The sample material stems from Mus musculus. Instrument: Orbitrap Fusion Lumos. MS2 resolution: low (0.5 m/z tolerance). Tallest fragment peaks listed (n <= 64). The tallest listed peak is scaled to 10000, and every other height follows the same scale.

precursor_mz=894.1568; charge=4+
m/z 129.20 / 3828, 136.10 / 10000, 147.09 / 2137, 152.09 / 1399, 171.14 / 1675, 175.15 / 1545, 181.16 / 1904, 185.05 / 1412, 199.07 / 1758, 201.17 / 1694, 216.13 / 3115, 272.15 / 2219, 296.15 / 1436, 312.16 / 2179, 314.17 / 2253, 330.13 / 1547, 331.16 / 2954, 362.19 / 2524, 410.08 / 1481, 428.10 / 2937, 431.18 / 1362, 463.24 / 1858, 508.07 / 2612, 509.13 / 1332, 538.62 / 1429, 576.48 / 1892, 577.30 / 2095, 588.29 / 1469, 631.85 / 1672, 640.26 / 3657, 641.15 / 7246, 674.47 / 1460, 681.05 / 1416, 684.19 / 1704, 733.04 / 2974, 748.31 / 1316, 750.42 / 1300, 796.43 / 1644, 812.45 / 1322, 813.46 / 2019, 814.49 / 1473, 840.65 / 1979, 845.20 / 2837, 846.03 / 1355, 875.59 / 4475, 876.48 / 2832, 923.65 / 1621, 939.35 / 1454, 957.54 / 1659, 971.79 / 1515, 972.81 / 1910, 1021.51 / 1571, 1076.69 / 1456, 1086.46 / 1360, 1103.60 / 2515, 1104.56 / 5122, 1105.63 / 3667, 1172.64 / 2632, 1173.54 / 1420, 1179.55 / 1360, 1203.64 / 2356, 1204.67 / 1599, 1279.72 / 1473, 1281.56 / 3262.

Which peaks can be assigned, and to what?
y1 = 147.09, y3 = 362.19, y4 = 463.24, y5 = 576.48, y8 = 875.59, y10 = 1103.60, y13++ = 733.04, b2 = 201.17, b8 = 813.46, b10 = 957.54, b11 = 1104.56, b12 = 1203.64, y1-H2O = 129.20, y11-H3PO4 = 1172.64, y17-H3PO4++ = 923.65, y15++ or y23-H3PO4+++ = 840.65, y17++ or y27-H3PO4+++ = 972.81, immonium Y = 136.10, y8 isotope = 876.48, b11 isotope = 1105.63, y11-H3PO4 isotope = 1173.54, b12 isotope = 1204.67

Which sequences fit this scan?
LSSVSSHDSGFVSQDPTYSKPPS(+79.97)PMPSDITSQK
Est. probability: 0.95

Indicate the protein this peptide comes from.
Protein MTSS 2 (Mtss2, Q6P9S0), residues 283 to 315.

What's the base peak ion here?
m/z 136.10 is assigned as immonium Y, that is, the immonium ion of tyrosine.

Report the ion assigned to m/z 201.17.
The ion b2 accounts for m/z 201.17: the first 2 residues (LS), charge 1+.

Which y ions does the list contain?
y1, y3, y4, y5, y8, y10 and y13.